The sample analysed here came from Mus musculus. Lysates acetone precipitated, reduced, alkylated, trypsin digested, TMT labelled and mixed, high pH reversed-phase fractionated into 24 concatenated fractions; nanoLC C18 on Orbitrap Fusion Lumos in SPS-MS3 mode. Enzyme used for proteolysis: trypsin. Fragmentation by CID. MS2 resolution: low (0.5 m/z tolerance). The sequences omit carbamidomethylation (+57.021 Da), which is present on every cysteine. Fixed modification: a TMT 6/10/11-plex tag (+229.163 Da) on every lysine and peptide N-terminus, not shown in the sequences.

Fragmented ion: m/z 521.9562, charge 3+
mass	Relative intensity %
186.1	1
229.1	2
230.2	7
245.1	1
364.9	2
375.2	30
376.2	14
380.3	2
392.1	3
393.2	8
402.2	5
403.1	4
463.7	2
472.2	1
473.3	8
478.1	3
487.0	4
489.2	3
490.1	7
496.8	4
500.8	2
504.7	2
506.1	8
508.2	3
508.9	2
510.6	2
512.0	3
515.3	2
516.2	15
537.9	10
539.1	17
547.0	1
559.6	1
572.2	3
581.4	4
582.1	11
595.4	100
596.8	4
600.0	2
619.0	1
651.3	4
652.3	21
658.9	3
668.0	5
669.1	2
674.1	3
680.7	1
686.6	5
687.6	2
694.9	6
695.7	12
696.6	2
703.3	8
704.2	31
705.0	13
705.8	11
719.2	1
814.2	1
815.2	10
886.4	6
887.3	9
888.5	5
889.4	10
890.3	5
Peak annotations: y3 375.2, y4 490.1, y7²⁺ 582.1, b2 402.2, b5²⁺ 537.9, b6²⁺ 595.4, b7²⁺ 652.3, b8²⁺ 695.7, prec-H2O³⁺ 516.2
Peptide call: GDKWEDLSR
Estimated probability: 99%
Alternatives: nothing close
Elemental formula: C63[13C]8H112N16[15N]2O21; Precursor error: +0.6 ppm; Bonds covered: 5 of 8; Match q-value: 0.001; Source protein: Translation initiation factor eIF2B subunit gamma (Eif2b3, B1AUN2); Neutral mass: 1562.847 Da; Residues whose order the peaks leave open: G1-D2, K3-E5